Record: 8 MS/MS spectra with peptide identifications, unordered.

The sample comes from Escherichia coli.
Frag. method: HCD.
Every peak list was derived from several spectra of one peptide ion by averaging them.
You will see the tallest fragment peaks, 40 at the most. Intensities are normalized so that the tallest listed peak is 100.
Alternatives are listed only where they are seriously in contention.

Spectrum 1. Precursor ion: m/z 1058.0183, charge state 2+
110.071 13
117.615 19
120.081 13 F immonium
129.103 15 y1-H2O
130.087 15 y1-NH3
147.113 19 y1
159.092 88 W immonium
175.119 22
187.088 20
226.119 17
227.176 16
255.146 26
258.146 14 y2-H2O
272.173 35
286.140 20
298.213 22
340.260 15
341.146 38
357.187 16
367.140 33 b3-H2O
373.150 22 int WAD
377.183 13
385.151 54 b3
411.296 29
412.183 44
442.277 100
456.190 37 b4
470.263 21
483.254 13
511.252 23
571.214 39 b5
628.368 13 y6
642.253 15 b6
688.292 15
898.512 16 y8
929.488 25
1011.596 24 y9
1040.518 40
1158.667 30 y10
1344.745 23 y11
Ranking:
  Q[Gln->pyro-Glu]SWADAEWFLNRPALAEK, 0.99
Modifications: cyclisation to pyroglutamate on Q1
Calculated mass: 2114.0221 Da
Explained intensity: 44%
Species: Escherichia coli
Stretches of unproven order: Q1-W3, N11-R12, P13-E17

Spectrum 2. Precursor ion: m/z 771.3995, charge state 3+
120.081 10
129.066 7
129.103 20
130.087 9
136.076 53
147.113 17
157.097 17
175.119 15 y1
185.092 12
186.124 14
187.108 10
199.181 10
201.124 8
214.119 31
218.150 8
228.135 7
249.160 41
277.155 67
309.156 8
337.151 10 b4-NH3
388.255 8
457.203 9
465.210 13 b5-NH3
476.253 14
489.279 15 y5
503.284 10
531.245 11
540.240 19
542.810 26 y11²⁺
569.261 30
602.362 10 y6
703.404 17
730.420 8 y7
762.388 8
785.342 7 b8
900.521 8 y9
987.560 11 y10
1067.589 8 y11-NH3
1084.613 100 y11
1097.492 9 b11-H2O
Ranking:
  QPGAQSSEQTTLPSGLQIGTGVR, 0.90
Modifications: none
Calculated mass: 2311.1768 Da
Explained intensity: 34%
Species: Escherichia coli
Stretches of unproven order: Q1-E8, Q9-L12, G15-L16, G19-V22

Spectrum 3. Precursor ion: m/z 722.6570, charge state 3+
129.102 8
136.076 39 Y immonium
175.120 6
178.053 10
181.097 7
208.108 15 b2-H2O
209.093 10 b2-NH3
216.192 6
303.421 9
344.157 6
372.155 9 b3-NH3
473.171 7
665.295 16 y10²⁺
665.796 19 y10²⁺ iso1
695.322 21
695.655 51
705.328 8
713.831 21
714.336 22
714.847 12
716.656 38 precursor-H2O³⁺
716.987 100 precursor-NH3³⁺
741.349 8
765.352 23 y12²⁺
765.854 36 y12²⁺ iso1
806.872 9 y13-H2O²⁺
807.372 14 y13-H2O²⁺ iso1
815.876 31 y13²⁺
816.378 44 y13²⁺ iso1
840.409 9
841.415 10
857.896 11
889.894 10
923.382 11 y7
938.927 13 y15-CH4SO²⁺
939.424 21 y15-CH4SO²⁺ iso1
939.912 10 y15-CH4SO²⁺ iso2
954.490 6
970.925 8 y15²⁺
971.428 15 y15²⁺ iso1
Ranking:
  QPYM[Oxidation]TSISYRPAC[Carbamidomethyl]YRPC[Carbamidomethyl], 0.90
Modifications: oxidation on M4, carbamidomethylation on C13 and carbamidomethylation on C17
Calculated mass: 2164.9493 Da
Explained intensity: 66%
Stretches of unproven order: Q1-P2, Y3-M4, S6-I7, S8-R10, P11-C17

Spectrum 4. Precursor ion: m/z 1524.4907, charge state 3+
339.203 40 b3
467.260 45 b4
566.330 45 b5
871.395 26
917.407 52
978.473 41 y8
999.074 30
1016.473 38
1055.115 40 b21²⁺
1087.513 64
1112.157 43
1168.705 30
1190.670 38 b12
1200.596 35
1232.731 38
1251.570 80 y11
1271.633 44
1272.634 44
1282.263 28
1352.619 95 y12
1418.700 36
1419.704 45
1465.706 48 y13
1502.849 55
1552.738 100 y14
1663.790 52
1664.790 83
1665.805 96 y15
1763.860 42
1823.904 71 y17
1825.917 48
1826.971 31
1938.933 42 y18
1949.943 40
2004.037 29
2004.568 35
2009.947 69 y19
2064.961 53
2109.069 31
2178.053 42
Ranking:
  PLQQVSGPLGGRPTLPILGNLLLQVADGTLSLTGTDLEMEMVAR, 0.90
Modifications: none
Calculated mass: 4570.4503 Da
Explained intensity: 44%
Species: Escherichia coli
Stretches of unproven order: P1-Q3, S6-R12, P13-L21, L22-V25, G28-T29, G34-D36, L37-R44

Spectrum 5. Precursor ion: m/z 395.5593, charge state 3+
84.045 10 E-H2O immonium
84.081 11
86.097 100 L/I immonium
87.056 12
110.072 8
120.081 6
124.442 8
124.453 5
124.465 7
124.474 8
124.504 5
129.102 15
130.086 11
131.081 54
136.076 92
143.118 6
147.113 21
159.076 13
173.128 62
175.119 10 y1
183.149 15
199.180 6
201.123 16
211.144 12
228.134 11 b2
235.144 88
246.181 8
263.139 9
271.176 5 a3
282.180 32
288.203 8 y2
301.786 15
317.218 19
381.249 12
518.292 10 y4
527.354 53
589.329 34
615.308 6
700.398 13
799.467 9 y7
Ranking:
  QVASPALTELR, 0.98
Modifications: none
Calculated mass: 1183.6561 Da
Explained intensity: 19%
Stretches of unproven order: Q1-V2, A3-S4, P5-L7, T8-E9

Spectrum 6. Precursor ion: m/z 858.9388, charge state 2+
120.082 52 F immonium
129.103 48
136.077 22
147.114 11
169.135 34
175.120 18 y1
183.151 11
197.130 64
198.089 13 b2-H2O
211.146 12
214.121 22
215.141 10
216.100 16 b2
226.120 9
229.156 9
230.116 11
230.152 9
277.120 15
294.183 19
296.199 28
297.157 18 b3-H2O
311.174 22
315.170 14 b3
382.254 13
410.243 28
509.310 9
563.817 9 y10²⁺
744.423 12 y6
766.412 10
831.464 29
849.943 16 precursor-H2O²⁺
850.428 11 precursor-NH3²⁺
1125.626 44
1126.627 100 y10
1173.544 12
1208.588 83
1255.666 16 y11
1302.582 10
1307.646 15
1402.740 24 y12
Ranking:
  QSVFEPGN[Deamidated]IAQWIAR, 0.90
Modifications: deamidation on N8
Calculated mass: 1715.8631 Da
Explained intensity: 34%
Species: Escherichia coli
Stretches of unproven order: Q1-S2, P6-I9, A10-A14

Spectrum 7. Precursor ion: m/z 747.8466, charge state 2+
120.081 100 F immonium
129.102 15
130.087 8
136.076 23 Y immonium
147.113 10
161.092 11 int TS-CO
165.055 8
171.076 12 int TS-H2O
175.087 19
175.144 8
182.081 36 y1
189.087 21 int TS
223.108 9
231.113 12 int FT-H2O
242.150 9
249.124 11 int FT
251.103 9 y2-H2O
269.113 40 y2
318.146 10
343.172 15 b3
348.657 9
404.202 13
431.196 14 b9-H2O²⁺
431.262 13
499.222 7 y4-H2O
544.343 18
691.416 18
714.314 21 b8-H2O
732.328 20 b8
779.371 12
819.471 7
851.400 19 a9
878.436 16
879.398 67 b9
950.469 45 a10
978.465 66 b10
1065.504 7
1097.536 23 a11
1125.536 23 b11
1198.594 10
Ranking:
  RADGSGTSFVFTSY, 0.99
Modifications: none
Calculated mass: 1493.6787 Da
Explained intensity: 73%
Species: Escherichia coli
Stretches of unproven order: R1-D3, G4-S8

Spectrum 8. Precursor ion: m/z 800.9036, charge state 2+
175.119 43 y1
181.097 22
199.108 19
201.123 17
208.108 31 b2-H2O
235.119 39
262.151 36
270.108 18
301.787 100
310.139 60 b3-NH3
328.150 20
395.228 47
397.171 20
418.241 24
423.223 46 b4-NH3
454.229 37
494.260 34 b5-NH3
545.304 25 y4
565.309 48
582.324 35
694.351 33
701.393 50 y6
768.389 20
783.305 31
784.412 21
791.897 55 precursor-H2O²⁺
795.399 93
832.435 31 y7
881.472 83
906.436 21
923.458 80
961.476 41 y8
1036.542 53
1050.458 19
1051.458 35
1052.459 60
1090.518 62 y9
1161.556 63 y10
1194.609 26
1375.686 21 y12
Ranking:
  QPTLAEEMGVLQER, 0.99
Modifications: none
Calculated mass: 1599.7927 Da
Explained intensity: 35%
Species: Escherichia coli
Stretches of unproven order: Q1-P2, T3-L4, G9-V10, L11-E13